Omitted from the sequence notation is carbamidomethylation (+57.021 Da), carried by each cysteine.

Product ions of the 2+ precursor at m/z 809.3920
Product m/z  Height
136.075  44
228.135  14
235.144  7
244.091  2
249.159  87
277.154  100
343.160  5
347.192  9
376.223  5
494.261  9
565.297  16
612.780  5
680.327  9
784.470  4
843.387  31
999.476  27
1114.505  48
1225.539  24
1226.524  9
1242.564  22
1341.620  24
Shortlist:
#1 IYVQDGVYDAFAEK	0.99
Elemental formula: C75H108N16O24
Calculated mass: 1616.7722 Da
Error: -1.7 ppm
Bond coverage: 9 of 13
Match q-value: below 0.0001
Organism: Pseudomonas putida
Neutral mass: 1616.769 Da
Explained peaks: 136.075 [immonium Y], 228.135 [VQ internal], 244.091 [QD internal], 249.159 [a2], 277.154 [b2], 343.160 [VQD internal], 347.192 [y3], 376.223 [b3], 494.261 [y4], 565.297 [y5], 612.780 [y11-H2O^2], 680.327 [y6], 843.387 [y7], 999.476 [y9], 1114.505 [y10], 1225.539 [y11-NH3], 1242.564 [y11], 1341.620 [y12]

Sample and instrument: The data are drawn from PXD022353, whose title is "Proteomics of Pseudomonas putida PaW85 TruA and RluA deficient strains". Source species: Pseudomonas putida KT2440. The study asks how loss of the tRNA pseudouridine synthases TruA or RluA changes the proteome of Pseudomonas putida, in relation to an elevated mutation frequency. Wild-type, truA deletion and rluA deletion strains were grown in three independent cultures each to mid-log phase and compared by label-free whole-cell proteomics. The sample: strain: PaW85 (KT2440 isogenic); material: whole cells; genotype: rluA deletion; medium: M9 glucose + casamino acids; time: mid-log phase. Digestion of the proteins employed trypsin. Tandem mass spectra were obtained on LTQ Orbitrap XL.